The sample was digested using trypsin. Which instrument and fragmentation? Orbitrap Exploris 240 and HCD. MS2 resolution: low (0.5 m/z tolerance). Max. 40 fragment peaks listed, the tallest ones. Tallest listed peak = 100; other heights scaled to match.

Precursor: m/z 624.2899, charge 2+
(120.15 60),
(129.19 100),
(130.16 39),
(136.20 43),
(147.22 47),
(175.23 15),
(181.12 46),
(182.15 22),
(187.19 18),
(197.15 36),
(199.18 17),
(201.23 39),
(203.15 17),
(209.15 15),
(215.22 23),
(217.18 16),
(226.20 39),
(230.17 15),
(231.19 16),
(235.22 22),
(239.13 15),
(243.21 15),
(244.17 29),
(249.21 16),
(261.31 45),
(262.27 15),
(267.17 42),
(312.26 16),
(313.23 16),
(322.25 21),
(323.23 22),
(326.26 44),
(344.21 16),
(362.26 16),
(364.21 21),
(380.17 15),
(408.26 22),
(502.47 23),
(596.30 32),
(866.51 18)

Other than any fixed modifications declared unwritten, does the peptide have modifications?
Yes, it has oxidation on M1.

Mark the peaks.
y1+ +K	147.22
y2+ +N	261.31
y3+ +F	408.26
y7+	866.51
y8++ +H	502.47
y1-H2O+	129.19
y2-H2O+	243.21
y2-NH3+	244.17
b3-H2O+	364.21
a2+	217.18

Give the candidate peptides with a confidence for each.
M(+15.99)PHELTDFNK, 98%